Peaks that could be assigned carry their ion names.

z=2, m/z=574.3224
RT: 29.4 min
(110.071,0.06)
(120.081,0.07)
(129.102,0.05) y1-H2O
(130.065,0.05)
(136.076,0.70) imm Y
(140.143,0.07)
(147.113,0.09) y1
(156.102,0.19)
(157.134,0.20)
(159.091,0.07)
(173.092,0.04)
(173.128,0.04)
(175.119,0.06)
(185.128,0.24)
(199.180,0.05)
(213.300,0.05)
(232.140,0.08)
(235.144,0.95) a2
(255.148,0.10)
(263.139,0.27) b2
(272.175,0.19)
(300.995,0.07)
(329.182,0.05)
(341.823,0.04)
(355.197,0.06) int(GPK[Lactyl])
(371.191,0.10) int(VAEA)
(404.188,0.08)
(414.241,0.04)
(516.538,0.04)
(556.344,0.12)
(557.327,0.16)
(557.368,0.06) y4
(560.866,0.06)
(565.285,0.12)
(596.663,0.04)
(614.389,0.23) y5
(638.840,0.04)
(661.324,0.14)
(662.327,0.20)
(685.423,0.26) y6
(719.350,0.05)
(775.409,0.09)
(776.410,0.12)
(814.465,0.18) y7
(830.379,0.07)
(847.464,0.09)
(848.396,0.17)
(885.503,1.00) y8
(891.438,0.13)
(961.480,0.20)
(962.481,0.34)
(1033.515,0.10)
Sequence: YVAEAGPK[Lactyl]LK (high, 90%)
PTMs: lactylation on K8
Monoisotopic mass: 1146.6285 Da
Bonds covered: 6 of 9
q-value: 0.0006

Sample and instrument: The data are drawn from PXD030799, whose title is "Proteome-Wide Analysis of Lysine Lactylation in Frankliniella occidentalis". Taxonomy: Frankliniella sp. BIOUG14947-G11. Conditions of this sample: material: whole insect; extract: anti-lactyllysine immunoaffinity enrichment. The protein sample was treated with trypsin for digestion. Spectra from Q Exactive HF, fragmentation method HCD.